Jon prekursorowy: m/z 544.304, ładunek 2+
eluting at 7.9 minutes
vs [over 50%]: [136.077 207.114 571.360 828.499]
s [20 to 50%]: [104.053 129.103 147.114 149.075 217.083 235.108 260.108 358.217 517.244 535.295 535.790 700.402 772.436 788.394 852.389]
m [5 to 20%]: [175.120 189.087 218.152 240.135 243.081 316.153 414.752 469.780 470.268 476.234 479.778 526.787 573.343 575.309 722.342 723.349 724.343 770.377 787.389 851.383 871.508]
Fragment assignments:
104.053	Imm-M
175.120	y1
243.081	b2-17
260.108	b2
414.752	y7^2
469.780	y8-18^2
470.268	y8-17^2
517.244	b4
535.295	prec-18^2
535.790	prec-17^2
571.360	y5
700.402	y6
828.499	y7
First choice: MQKEPSVIR (very strong)
Formula: C46H82N14O14S
Cleavages seen: 4 of 8
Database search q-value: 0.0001
Source protein: Glycerol operon regulatory protein (DEACI_1570, A0A8S0XWB2)
Residues: 1-9
Organism: Acididesulfobacillus acetoxydans
Order not shown by the fragments: M1-Q2, P5-I8
Apparently also in the isolation window: AYEM(ox)VEEAK/2 at m/z 543.25, with y1 147.114, y2 218.152, b2 235.108, y4 476.234, y5 575.309, y6 722.342, y7 851.383

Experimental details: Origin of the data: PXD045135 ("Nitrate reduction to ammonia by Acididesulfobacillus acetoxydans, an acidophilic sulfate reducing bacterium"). organism=Acididesulfobacillus acetoxydans. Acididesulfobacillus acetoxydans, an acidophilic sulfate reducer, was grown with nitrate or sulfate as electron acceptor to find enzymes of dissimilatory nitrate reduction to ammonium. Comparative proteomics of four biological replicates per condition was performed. Experimental condition: strain: DSM 29876; material: cells; medium: anoxic basal medium with glycerol and yeast extract; time: mid-exponential phase; treatment: sulfate as electron acceptor (20 mM sulfate). The peptides come from proteins digested with trypsin. Tandem mass spectra were obtained on Orbitrap Exploris 480 by means of HCD fragmentation.